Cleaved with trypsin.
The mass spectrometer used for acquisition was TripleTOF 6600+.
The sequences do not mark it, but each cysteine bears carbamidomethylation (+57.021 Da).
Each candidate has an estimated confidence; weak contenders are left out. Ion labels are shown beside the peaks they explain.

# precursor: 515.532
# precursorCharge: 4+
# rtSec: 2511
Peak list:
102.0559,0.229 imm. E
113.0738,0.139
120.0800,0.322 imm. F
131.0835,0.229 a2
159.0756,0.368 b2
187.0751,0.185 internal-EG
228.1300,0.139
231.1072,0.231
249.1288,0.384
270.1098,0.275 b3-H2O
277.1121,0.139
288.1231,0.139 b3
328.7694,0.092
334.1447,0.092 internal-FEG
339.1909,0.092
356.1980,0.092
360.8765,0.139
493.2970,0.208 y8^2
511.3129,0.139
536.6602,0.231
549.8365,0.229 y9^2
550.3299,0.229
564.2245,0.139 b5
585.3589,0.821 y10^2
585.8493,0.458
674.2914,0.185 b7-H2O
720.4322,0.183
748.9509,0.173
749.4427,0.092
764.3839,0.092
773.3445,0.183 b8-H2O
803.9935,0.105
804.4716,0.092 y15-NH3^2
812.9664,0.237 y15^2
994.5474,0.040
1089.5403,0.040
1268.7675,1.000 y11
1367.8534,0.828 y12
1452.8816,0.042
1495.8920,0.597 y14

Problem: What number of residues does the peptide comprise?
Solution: 19 residues.

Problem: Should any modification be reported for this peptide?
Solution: None.

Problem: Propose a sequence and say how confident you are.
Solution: GTEFEGAVVALFHLLGSRR
Reliability: 0.99
Next best: nothing close

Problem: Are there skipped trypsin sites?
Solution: 1 missed: after R18.